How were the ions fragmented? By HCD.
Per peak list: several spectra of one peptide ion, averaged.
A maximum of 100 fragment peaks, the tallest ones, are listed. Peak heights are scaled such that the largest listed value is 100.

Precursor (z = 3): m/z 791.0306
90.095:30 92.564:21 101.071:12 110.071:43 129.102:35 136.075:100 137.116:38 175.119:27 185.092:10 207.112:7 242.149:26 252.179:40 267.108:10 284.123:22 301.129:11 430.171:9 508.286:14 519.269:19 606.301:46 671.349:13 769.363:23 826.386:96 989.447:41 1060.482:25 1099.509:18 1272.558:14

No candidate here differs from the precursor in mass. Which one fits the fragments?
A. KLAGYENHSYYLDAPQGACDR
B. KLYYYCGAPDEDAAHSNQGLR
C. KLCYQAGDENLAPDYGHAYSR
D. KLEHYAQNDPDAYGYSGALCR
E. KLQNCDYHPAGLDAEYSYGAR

D
Counting the matched b and y ions gives 1 for A, 2 for B, 1 for C, 11 for D and 3 for E.

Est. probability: 99%
Matched peaks: 101.071 -> imm(Q), 110.071 -> imm(H), 136.075 -> imm(Y), 175.119 -> y1+, 242.149 -> internal GAL, 267.108 -> internal EH, 284.123 -> internal PDA, 301.129 -> internal HY, 430.171 -> internal EHY, 508.286 -> b4+, 519.269 -> y5+, 606.301 -> y6+, 671.349 -> b5+, 769.363 -> y7+, 826.386 -> y8+, 989.447 -> y9+, 1060.482 -> y10+, 1099.509 -> b9+, 1272.558 -> y12+